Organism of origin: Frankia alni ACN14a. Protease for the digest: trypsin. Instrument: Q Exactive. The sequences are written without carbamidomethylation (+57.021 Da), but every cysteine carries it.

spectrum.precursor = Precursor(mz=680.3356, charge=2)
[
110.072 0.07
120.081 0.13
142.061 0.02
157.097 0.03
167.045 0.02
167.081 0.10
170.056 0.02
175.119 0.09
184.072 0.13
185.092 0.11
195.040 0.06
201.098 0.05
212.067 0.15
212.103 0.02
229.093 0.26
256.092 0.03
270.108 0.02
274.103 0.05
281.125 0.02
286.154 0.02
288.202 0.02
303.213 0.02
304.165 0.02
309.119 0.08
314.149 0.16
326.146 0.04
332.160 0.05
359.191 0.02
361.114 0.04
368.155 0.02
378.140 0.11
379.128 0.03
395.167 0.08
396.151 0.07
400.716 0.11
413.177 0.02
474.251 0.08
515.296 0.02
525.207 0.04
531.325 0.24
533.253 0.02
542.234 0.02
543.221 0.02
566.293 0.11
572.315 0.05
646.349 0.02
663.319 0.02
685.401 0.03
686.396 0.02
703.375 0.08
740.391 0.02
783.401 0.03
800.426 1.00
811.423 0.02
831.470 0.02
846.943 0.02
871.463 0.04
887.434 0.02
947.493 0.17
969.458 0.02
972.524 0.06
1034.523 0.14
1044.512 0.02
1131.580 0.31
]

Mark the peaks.
175.12 -> y1 +R; 288.20 -> y2 +I; 531.33 -> y5 +SGV; 646.35 -> y6 +D; 703.38 -> y7 +G; 800.43 -> y8 +P; 400.72 -> y8²⁺; 947.49 -> y9 +F; 474.25 -> y9²⁺; 1034.52 -> y10 +S; 1131.58 -> y11 +P; 566.29 -> y11²⁺; 229.09 -> b2 +NN; 326.15 -> b3 +P; 413.18 -> b4 +S; 783.40 -> y8-NH3; 212.07 -> b2-NH3; 309.12 -> b3-NH3; 395.17 -> b4-H2O; 396.15 -> b4-NH3; 542.23 -> b5-H2O; 543.22 -> b5-NH3; 201.10 -> a2; 157.10 -> int GV; 167.08 -> int PS-H2O; 185.09 -> int PS; 212.10 -> int NP; 270.11 -> int PGD; 314.15 -> int PSF-H2O; 332.16 -> int PSF; 120.08 -> F immonium

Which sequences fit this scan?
{"NNPSFPGDSGVIR": "99%"}

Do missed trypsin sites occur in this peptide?
Zero missed sites.

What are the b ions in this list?
b2, b3 and b4.

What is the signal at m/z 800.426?
You are looking at y8 at m/z 800.426, which corresponds to the last 8 residues (PGDSGVIR), charge 1+.